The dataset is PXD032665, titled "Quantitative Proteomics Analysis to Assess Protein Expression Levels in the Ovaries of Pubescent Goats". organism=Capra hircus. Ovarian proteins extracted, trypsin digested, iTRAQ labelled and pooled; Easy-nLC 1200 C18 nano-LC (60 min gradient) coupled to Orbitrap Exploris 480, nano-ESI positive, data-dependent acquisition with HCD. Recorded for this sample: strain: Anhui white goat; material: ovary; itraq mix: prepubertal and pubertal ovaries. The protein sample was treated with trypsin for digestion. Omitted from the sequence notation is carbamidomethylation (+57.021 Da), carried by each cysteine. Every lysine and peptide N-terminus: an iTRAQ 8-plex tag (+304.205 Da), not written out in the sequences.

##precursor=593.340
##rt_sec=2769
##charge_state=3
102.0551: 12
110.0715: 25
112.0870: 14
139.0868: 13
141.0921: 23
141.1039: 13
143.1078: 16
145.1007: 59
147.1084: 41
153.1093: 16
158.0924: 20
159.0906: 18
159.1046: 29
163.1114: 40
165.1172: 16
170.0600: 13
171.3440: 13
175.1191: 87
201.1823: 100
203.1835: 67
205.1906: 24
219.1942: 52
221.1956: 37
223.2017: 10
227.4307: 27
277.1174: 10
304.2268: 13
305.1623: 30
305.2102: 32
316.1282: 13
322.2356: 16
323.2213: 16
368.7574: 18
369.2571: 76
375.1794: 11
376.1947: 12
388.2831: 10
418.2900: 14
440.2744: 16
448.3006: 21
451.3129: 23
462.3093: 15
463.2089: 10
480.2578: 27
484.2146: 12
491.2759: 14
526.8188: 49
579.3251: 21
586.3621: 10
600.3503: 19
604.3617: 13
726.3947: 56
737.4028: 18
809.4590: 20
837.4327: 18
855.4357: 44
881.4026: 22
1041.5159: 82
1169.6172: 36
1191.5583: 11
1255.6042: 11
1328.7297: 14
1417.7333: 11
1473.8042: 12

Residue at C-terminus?
Arginine, i.e. R.

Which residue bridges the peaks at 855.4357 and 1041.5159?
Here the gap is 186.0802, a match for tryptophan (W) with its residue mass of 186.0793.

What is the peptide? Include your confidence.
KWEFVSAFR 0.99

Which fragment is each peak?
- 102.06: immonium E
- 112.09: immonium R-17
- 158.09: y1-17
- 159.09: immonium W
- 175.12: y1
- 305.16: y2-17
- 305.21: intact tag
- 369.26: b1^2+
- 376.19: y3-17
- 480.26: y4
- 526.82: b3^2+
- 579.33: y5
- 600.35: b4^2+
- 726.39: y6
- 837.43: y7-18
- 855.44: y7
- 1041.52: y8

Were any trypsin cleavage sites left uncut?
Cleavage did not occur after K1; the total is 1.